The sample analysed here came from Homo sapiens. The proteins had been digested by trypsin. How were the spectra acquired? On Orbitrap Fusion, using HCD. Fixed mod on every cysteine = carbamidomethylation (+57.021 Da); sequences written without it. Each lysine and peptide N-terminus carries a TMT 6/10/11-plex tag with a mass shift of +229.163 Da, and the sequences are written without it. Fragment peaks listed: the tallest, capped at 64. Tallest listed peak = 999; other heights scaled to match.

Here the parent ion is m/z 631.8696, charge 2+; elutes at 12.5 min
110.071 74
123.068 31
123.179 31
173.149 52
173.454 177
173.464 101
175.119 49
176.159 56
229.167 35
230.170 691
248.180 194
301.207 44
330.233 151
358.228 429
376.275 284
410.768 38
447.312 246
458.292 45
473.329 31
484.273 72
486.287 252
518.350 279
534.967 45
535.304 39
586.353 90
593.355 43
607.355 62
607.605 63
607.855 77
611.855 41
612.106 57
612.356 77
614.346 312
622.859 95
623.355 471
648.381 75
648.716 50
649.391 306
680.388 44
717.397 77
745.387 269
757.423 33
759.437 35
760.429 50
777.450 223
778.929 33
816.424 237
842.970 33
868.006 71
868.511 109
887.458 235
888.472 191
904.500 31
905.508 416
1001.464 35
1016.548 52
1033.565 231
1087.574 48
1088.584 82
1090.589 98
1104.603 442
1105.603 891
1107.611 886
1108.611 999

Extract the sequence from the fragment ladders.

From precursor m/z 631.8696 and charge 2+, the neutral mass comes to 1261.725 Da.

In the y series, reading runs from the C-terminus and begins at water plus a proton (19.018):
y1 376.275: +357.257 = K(+229.16)
y2 447.312: +71.037 = A
y3 518.350: +71.038 = A
y4 649.391: +131.041 = M
y5 777.450: +128.059 = Q
y6 905.508: +128.058 = Q
Difference between MH+ and the last y ion: 357.22 = Q with the terminal +229.16

b ladder as read from the N-terminus, with a proton (1.007) as the base:
b1 358.228: +357.221 = Q with the terminal +229.16
b2 486.287: +128.059 = Q
b3 614.346: +128.059 = Q
b4 745.387: +131.041 = M
b5 816.424: +71.037 = A
b6 887.458: +71.034 = A
How far from the last b ion to MH+ minus water? 357.26 = K(+229.16)

Matched peptide: QQQMAAK. Calculated mass: 1261.722 Da.

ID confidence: secure, 99%
Peaks accounted for: 230.170 -> cleaved tag, 330.233 -> a1, 358.228 -> b1, 376.275 -> y1, 447.312 -> y2, 458.292 -> a2, 486.287 -> b2, 518.350 -> y3, 586.353 -> a3, 614.346 -> b3, 622.859 -> prec-H2O++, 623.355 -> prec-NH3++, 649.391 -> y4, 717.397 -> a4, 745.387 -> b4, 760.429 -> y5-NH3, 777.450 -> y5, 816.424 -> b5, 887.458 -> b6, 905.508 -> y6